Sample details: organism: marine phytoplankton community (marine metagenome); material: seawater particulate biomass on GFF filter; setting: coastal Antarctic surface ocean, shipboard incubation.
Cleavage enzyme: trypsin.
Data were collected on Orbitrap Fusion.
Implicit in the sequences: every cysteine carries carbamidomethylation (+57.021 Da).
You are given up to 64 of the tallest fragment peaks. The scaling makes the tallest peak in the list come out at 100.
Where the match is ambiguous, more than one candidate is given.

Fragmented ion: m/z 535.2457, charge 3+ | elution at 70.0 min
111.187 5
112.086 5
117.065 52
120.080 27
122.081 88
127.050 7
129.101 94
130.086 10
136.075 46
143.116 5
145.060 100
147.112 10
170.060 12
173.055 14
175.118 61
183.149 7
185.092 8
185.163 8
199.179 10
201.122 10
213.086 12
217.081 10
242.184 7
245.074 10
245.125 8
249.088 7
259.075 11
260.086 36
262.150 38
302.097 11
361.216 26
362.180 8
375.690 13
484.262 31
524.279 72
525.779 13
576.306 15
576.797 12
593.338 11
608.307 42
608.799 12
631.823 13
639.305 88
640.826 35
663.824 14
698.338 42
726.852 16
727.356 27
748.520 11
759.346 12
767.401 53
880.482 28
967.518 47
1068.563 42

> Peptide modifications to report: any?
Yes. Mods: oxidation on M5.

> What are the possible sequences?
1) SGDEM(ox)TSLKDYVSR (very high)

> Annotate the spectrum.
112.09 imm(R-17), 117.07 a2, 127.05 b2-18, 136.08 imm(Y), 145.06 b2, 173.06 internal-GD, 175.12 y1, 201.12 internal-SL, 217.08 internal-DE-28, 242.18 internal-LK, 245.07 internal-DE, 245.13 y2-17, 249.09 internal-M(ox)T, 260.09 b3, 262.15 y2, 302.10 internal-GDE, 361.22 y3, 375.69 y6-17^2, 484.26 y8^2, 524.28 y4, 525.78 y9-18^2, 576.31 y10-64^2, 608.31 y10^2, 639.31 y5, 663.82 y11-18^2, 767.40 y6, 880.48 y7, 967.52 y8, 1068.56 y9